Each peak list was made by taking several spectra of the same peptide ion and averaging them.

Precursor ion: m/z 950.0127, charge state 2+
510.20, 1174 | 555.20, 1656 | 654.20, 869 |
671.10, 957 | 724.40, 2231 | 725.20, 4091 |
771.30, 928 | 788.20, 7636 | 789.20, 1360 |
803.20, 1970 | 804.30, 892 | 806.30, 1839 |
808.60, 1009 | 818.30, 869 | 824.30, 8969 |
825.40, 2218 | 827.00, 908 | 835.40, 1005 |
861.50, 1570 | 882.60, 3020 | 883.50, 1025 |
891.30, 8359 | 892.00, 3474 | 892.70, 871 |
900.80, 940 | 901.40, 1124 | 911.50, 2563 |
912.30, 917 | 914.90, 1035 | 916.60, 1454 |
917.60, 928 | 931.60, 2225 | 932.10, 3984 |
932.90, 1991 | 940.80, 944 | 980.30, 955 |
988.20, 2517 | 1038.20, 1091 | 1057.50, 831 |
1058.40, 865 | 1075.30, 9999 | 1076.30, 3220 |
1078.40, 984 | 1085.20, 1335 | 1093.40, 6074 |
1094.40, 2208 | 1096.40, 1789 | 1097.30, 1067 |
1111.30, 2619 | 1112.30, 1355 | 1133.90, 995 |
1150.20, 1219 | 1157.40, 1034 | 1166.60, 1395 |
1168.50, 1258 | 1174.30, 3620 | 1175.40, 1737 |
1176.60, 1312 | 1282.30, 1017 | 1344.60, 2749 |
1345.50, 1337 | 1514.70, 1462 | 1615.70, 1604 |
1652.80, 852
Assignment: AVITGLGIVSSIGNNQQEV 0.99
Theoretical neutral mass: 1898.0109 Da; Explained intensity: 57%; From protein: 3-oxoacyl-[acyl-carrier-protein] synthase 1 (fabB, P0A953); Residues whose order the peaks leave open: A1-I3, G5-L6, G7-I8, N14-Q17, E18-V19
Assignments:
788.20 → y7
901.40 → y8
988.20 → y9
1075.30 → y10
1174.30 → y11
1344.60 → y13
1514.70 → y15
1615.70 → y16
555.20 → b6
725.20 → b8
824.30 → b9
911.50 → b10
1111.30 → b12
1168.50 → b13
1652.80 → b17
1157.40 → y11-17
806.30 → b9-18
980.30 → b11-18
1093.40 → b12-18
940.80 → parent-18^2
789.20 → y7 M+1
825.40 → b9 M+1
1076.30 → y10 M+1
1094.40 → b12-18 M+1
1112.30 → b12 M+1
1175.40 → y11 M+1
1345.50 → y13 M+1

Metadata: Origin (species): Escherichia coli. Fragmentation used: CID. Expect fragment mass errors of up to 0.5 m/z.